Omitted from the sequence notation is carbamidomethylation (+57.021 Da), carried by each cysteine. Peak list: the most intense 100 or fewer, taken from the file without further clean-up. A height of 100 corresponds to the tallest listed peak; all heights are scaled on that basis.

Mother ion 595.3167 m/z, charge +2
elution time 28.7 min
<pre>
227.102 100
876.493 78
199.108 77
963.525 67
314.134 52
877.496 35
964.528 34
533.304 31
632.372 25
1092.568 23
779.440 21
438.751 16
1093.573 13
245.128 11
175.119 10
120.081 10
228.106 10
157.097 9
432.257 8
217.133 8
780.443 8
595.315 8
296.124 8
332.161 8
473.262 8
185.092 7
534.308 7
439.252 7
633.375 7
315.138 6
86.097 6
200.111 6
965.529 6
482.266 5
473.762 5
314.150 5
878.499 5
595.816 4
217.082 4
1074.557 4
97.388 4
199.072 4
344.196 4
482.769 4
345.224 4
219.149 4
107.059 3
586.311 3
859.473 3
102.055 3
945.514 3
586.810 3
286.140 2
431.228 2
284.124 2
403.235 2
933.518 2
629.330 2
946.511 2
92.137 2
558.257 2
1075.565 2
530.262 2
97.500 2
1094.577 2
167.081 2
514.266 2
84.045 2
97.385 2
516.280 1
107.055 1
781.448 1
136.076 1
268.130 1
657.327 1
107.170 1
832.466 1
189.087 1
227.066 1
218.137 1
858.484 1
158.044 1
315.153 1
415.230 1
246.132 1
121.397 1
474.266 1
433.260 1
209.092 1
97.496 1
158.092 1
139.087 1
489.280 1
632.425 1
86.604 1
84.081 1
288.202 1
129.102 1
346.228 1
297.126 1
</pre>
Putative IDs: {"PESPFVTSGIR": 0.99}
Mods: none; Elemental formula: C53H84N14O17; Precursor mass error: +4.2 ppm; Explained intensity: 96%; Bond coverage: 10 of 10; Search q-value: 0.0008; Protein: Serine hydroxymethyltransferase (glyA, A3DEB1); Protein's organism: Acetivibrio thermocellus; Precursor neutral mass: 1188.619 Da; Order not shown by the fragments: none
Identified fragments:
m/z 84.045: imm. E-H2O
m/z 86.097: imm. L/I
m/z 102.055: imm. E
m/z 120.081: imm. F
m/z 157.097: int. SP-CO
m/z 158.092: y1-NH3
m/z 167.081: int. SP-H2O
m/z 175.119: y1
m/z 185.092: int. SP
m/z 189.087: int. TS
m/z 199.072: int. ES-H2O
m/z 199.108: a2
m/z 200.111: a2 M+1
m/z 209.092: b2-H2O
m/z 217.082: int. ES
m/z 217.133: int. PF-CO
m/z 218.137: int. PF-CO M+1
m/z 227.102: b2
m/z 228.106: b2 M+1
m/z 245.128: int. PF
m/z 246.132: int. PF M+1
m/z 286.140: a3
m/z 288.202: y2
m/z 296.124: b3-H2O
m/z 297.126: b3-H2O M+1
m/z 314.134: b3
m/z 314.150: int. SPF-H2O
m/z 315.138: b3 M+1
m/z 315.153: int. SPF-H2O M+1
m/z 332.161: int. SPF
m/z 344.196: int. PFV
m/z 345.224: y3
m/z 346.228: y3 M+1
m/z 415.230: y4-NH3
m/z 431.228: int. SPFV
m/z 432.257: y4
m/z 433.260: y4 M+1
m/z 438.751: y8++
m/z 439.252: y8++ M+1
m/z 473.262: y9-H2O++
m/z 473.762: y9-H2O++ M+1
m/z 474.266: y9-H2O++ M+2
m/z 482.266: y9++
m/z 482.769: y9++ M+1
m/z 516.280: y5-NH3
m/z 530.262: a5
m/z 533.304: y5
m/z 534.308: y5 M+1
m/z 558.257: b5
m/z 586.311: parent-H2O++
m/z 586.810: parent-H2O++ M+1
m/z 595.315: parent++
m/z 595.816: parent++ M+1
m/z 629.330: a6
m/z 632.372: y6
m/z 633.375: y6 M+1
m/z 657.327: b6
m/z 779.440: y7
m/z 780.443: y7 M+1
m/z 781.448: y7 M+2
m/z 858.484: y8-H2O
m/z 859.473: y8-NH3
m/z 876.493: y8
m/z 877.496: y8 M+1
m/z 878.499: y8 M+2
m/z 945.514: y9-H2O
m/z 946.511: y9-H2O M+1
m/z 963.525: y9
m/z 964.528: y9 M+1
m/z 965.529: y9 M+2
m/z 1074.557: y10-H2O
m/z 1075.565: y10-H2O M+1
m/z 1092.568: y10
m/z 1093.573: y10 M+1
m/z 1094.577: y10 M+2

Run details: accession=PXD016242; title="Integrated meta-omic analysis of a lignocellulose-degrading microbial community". Sample details: organism: SEM1b microbial consortium (Ruminiclostridium thermocellum, Coprothermobacter proteolyticus, Methanothermobacter thermautotrophicus and others); material: cells from culture; medium: spruce cellulose medium; time: 23 h. Cleaved with trypsin. Instrument used: Q Exactive. Fragmentation used: HCD.